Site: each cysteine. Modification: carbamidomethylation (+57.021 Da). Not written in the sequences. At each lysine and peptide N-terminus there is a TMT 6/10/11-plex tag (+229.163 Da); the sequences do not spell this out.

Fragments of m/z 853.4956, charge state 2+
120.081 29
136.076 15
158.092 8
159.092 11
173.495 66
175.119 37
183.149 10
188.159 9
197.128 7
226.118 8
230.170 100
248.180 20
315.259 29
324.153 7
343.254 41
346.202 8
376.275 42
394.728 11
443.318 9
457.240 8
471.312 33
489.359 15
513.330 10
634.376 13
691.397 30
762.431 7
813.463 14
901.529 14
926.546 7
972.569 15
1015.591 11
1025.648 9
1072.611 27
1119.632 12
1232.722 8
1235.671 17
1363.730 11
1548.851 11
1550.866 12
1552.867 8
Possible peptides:
1) LQYGPLAFILGER (confidence 99%)
PTMs: only the fixed ones | Mass error: +0.0 ppm | Explained intensity: 62% | Cleavages seen: 9 of 12 | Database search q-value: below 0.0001 | Measured neutral mass: 1704.977 Da | Order not shown by the fragments: P5-L6, L10-E12
Matched peaks:
120.081: Imm-F
136.076: Imm-Y
158.092: y1-NH3
175.119: y1
230.170: whole tag
315.259: a1
343.254: b1
443.318: a2
457.240: y4-NH3
471.312: b2
634.376: b3
691.397: b4
901.529: b6
972.569: b7
1015.591: y9
1072.611: y10
1119.632: b8
1232.722: b9
1235.671: y11
1363.730: y12

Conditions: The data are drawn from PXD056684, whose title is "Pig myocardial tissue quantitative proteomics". Source organism: Sus scrofa domesticus. The sample: strain: Large White; material: myocardial tissue. Proteolysis: trypsin. Acquisition: HCD on Orbitrap Fusion.